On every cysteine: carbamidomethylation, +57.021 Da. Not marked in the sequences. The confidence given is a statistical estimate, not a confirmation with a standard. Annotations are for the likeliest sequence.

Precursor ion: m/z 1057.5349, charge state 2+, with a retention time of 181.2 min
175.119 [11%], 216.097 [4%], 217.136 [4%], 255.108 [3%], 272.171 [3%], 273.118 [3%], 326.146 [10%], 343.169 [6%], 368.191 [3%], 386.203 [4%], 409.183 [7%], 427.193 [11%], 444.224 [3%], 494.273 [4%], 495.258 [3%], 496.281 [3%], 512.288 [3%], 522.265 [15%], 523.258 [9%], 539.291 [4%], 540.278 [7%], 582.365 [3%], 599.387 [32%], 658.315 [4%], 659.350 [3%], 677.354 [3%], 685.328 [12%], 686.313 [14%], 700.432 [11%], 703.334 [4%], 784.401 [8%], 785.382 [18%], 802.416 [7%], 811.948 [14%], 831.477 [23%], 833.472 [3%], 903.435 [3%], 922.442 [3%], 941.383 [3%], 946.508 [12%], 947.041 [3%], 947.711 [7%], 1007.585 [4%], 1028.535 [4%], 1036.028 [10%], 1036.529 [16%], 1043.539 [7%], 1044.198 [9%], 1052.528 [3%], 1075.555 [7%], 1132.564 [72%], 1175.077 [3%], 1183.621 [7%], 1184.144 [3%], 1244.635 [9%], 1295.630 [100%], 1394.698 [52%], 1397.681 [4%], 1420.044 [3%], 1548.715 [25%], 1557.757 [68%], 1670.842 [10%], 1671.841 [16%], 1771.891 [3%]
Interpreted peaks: 175.119 y(1) | 216.097 int NT | 255.108 int GNT-H2O | 273.118 int GNT | 326.146 b(3)-NH3 | 343.169 b(3) | 386.203 int GNTL | 427.193 b(4)-NH3 | 444.224 b(4) | 539.291 b(5)-H2O | 540.278 b(5)-NH3 | 582.365 y(5)-NH3 | 599.387 y(5) | 700.432 y(6) | 703.334 b(6)-NH3 | 802.416 b(7)-NH3 | 831.477 y(7) | 946.508 y(8) | 1075.555 y(9) | 1132.564 y(10) | 1295.630 y(11) | 1394.698 y(12) | 1557.757 y(13) | 1670.842 y(14) | 1671.841 y(14) M+1 | 1771.891 y(15)
Matches:
- [+43.0058]-KGNTLYVYGEDMTPTLLR: 99%
Formula: C93H148N24O30S | Calculated mass: 2113.0514 Da | Precursor mass error: +1.8 ppm | Intensity explained: 65% | Bond coverage: 12 of 17 | Species: Homo sapiens | Neutral mass: 2113.055 Da | Order not shown by the fragments: K1-N3, P14-L17

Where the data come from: The analysed material came from Homo sapiens. Sample conditions: strain: LoVo. Protein digestion was performed with trypsin. Precursor fragmentation: HCD.